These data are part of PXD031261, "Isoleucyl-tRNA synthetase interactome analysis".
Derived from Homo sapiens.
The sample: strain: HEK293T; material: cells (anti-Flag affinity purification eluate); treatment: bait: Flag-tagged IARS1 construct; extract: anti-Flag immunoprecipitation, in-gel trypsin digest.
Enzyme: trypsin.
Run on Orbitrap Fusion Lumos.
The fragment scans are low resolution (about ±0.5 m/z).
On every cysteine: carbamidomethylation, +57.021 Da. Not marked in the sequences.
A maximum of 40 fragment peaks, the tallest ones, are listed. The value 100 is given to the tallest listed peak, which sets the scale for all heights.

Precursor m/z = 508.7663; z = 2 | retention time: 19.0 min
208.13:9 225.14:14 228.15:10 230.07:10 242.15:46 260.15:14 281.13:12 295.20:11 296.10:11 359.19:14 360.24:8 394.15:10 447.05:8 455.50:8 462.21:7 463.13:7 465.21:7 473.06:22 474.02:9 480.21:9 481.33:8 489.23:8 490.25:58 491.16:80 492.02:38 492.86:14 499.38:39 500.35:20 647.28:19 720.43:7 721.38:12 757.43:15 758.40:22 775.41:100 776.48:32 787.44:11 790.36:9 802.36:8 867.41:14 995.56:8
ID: LQQEEEIK, 98%
PTMs: none; Elemental formula: C43H73N11O17; Monoisotopic mass: 1015.5186 Da; Backbone bonds with an ion: 4 of 7; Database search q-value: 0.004; Protein: Arginine--tRNA ligase, cytoplasmic (RARS1, P54136); Taxon: Homo sapiens; Precursor neutral mass: 1015.518 Da; Peptide ends: one end was not made by the enzyme
Annotated peaks:
260.15  y_2
647.28  y_5
775.41  y_6
242.15  b_2
499.38  b_4
757.43  b_6
758.40  y_6-NH3
225.14  b_2-NH3
776.48  y_6 isotope